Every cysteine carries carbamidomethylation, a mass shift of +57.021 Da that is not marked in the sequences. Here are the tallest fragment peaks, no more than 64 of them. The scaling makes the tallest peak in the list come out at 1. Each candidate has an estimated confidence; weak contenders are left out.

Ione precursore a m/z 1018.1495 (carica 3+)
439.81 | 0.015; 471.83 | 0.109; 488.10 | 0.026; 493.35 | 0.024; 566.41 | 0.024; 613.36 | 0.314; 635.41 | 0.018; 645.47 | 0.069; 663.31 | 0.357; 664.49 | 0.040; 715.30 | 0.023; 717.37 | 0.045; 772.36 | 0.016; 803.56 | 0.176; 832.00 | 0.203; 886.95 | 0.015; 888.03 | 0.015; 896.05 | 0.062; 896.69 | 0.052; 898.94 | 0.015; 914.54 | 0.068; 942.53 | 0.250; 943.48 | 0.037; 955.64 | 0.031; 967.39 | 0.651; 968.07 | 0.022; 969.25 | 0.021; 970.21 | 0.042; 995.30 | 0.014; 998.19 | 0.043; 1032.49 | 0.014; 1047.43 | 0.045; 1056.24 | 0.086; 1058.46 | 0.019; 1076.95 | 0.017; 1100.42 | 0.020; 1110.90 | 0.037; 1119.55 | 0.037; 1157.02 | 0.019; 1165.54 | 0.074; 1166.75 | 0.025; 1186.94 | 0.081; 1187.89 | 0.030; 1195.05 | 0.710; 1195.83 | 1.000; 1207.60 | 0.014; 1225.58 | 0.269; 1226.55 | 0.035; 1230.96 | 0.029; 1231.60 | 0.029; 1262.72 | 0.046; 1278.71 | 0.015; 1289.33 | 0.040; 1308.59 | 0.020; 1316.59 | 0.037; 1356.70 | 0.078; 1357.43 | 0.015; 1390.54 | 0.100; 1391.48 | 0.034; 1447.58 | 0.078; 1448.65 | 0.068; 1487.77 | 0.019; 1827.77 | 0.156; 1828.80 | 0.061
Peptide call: no confident match
Neutral mass: 3051.427 Da

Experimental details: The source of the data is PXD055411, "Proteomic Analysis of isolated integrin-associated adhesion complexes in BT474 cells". The sample is from Homo sapiens. Recorded for this sample: strain: BT474; material: isolated integrin-associated adhesion complexes. The measurements were made on LTQ FT. Fragment masses are of low resolution, good to about 0.5 m/z.